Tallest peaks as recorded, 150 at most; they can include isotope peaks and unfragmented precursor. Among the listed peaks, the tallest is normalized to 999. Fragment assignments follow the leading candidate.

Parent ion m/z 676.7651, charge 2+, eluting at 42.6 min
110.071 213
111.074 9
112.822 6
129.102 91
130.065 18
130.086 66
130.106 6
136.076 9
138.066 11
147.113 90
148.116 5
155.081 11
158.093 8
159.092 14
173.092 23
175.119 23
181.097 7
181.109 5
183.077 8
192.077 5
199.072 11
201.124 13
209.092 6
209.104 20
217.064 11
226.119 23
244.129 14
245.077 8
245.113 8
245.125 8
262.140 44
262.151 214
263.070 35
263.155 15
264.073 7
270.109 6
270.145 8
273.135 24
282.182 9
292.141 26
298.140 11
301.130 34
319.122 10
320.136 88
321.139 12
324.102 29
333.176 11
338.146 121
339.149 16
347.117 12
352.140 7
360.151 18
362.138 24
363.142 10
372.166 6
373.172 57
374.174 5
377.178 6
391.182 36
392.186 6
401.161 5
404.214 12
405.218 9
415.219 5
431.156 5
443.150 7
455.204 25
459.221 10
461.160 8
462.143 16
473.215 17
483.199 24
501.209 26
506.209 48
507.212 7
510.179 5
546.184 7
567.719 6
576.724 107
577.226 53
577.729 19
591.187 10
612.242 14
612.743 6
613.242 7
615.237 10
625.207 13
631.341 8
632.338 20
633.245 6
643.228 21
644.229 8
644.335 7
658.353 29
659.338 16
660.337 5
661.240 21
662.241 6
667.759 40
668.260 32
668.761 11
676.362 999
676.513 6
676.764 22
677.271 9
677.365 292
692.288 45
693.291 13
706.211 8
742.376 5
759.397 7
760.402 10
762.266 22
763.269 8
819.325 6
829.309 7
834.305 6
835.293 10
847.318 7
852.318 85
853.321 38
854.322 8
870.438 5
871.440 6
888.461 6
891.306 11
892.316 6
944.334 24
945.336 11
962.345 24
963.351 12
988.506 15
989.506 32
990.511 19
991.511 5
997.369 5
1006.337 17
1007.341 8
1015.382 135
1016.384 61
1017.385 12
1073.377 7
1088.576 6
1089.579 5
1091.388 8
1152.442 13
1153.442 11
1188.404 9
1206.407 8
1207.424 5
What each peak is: 110.071 is imm. H; 1015.382 is y7; 338.146 is b3; 576.724 is y8++; 129.102 is y1-H2O; 147.113 is y1; 320.136 is b3-H2O; 852.318 is y6; 130.086 is y1-NH3; 1016.384 is y7 M+1; 373.172 is y3-H2O; 577.226 is y8++ M+1; 506.209 is y4; 692.288 is y5; 262.140 is y2; 667.759 is p-H2O++; 853.321 is y6 M+1; 391.182 is y3; 301.130 is int HY; 668.260 is p-H2O++ M+1; 324.102 is int YC(cam); 501.209 is b4; 273.135 is int HY-CO; 962.345 is b7; 483.199 is b4-H2O; 944.334 is b7-H2O; 173.092 is a2; 676.764 is p++; 643.228 is b5-H2O; 661.240 is b5; 209.104 is int AH; 577.729 is y8++ M+2; 473.215 is a4; 339.149 is b3 M+1; 462.143 is int C(cam)WD; 612.242 is y9++; 244.129 is y2-H2O; 159.092 is imm. W; 625.207 is int YC(cam)WD; 1152.442 is y8; 693.291 is y5 M+1; 1017.385 is y7 M+2; 321.139 is b3-H2O M+1; 963.351 is b7 M+1; 347.117 is int C(cam)W; 668.761 is p-H2O++ M+2; 945.336 is b7-H2O M+1; 1153.442 is y8 M+1; 835.293 is y6-NH3; 319.122 is int C(cam)W-CO; 591.187 is int C(cam)WDE; 111.074 is imm. H M+1; 1188.404 is b9-H2O; 136.076 is imm. Y; 677.271 is p++ M+1; 1206.407 is b9; 245.077 is int DE; 1091.388 is b8; 461.160 is int HYC(cam); 245.113 is y2-NH3; 854.322 is y6 M+2; 644.229 is b5-H2O M+1; 183.077 is b2-H2O; 546.184 is int WDED; 847.318 is b6; 1073.377 is b8-H2O; 507.212 is y4 M+1; 613.242 is y9++ M+2; 829.309 is b6-H2O; 834.305 is y6-H2O; 612.743 is y9++ M+1; 633.245 is a5; 372.166 is int AHY; 567.719 is y8-H2O++; 392.186 is y3 M+1; 819.325 is a6; 130.106 is y1-H2O M+1; 662.241 is b5 M+1; 181.109 is int AH-CO; 374.174 is y3-H2O M+1; 997.369 is y7-H2O; 148.116 is y1 M+1; 431.156 is int WDE; 510.179 is int YC(cam)W
Peptide call: EAHYC(cam)WDEDK
Certainty: 99%
Modifications: carbamidomethylation on C5
Formula: C58H77N15O21S
Calculated monoisotopic mass: 1351.5139 Da
Precursor mass error: +1.3 ppm
Intensity explained: 50%
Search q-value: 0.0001
Protein: Chromosome segregation protein ParM (GQ588_07230, A0A857DGK6)
Location: 90-99
Residues the ladder does not order: none

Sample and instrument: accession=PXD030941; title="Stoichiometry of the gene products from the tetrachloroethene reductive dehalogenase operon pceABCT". Sample: Dehalobacter restrictus. Proteins were proteolysed with trypsin. Acquisition details: instrument Orbitrap Exploris 480, fragmentation HCD.